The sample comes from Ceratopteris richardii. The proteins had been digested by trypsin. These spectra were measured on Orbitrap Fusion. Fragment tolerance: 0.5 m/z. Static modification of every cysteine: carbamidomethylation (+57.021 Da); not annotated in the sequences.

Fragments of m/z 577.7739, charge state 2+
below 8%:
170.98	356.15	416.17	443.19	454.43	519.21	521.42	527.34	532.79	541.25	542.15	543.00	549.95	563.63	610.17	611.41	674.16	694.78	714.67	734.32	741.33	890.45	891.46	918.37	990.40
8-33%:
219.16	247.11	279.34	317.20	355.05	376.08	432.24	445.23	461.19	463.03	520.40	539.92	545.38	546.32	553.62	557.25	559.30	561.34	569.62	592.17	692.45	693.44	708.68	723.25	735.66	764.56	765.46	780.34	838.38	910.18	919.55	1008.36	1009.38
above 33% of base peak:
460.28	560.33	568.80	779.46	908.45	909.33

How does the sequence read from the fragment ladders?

The neutral mass calculated from the precursor m/z 577.7739 and charge 2+ is 1153.533 Da.

y series, reading in from the C-terminus, initial value water plus a proton (19.018):
y(n) 317.20: +298.18 = a gap, not read here
y(n) 432.24: +115.04 = D
y(n) 545.38: +113.14 = L/I
y(n) 692.45: +147.07 = F
y(n) 779.46: +87.01 = S
y(n) 908.45: +128.99 = E
Final y -> MH+: 246.09 = a gap that may be D + M, or F + V, or M(+15.99) + V (this step gives no order)

Starting from a proton (1.007), the b series reads from the N-terminus:
b2 247.11: +246.10 = a gap that may be D + M, or F + V, or M(+15.99) + V (this step gives no order)
b3 376.08: +128.97 = E
b4 463.03: +86.95 = S
b5 610.17: +147.14 = F
b6 723.25: +113.08 = L/I
b7 838.38: +115.13 = D
b9 1008.36: +169.98 = a gap that may be A + V, or G + L/I (this step gives no order)
Taking water and the last b ion from MH+ leaves 128.17 = K/Q

These singly charged ions give only part of the sequence: (246.10 Da)ESFLD(169.98 Da)(K/Q). Each L may be isoleucine.

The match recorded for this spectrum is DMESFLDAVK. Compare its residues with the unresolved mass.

- DM: calculated 246.067, observed 246.10
- AV: calculated 170.106, observed 169.98
The whole peptide comes to 1153.533 Da, against 1153.533 measured.

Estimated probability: 99%
Annotated peaks: 219.16 a2; 247.11 b2; 317.20 y3; 376.08 b3; 432.24 y4; 463.03 b4; 520.40 y9++; 527.34 y5-H2O; 545.38 y5; 546.32 y5 13C; 568.80 precursor-H2O++; 592.17 b5-H2O; 610.17 b5; 692.45 y6; 693.44 y6 13C; 723.25 b6; 779.46 y7; 780.34 y7 13C; 838.38 b7; 890.45 y8-H2O; 908.45 y8; 990.40 b9-H2O; 1008.36 b9; 1009.38 b9 13C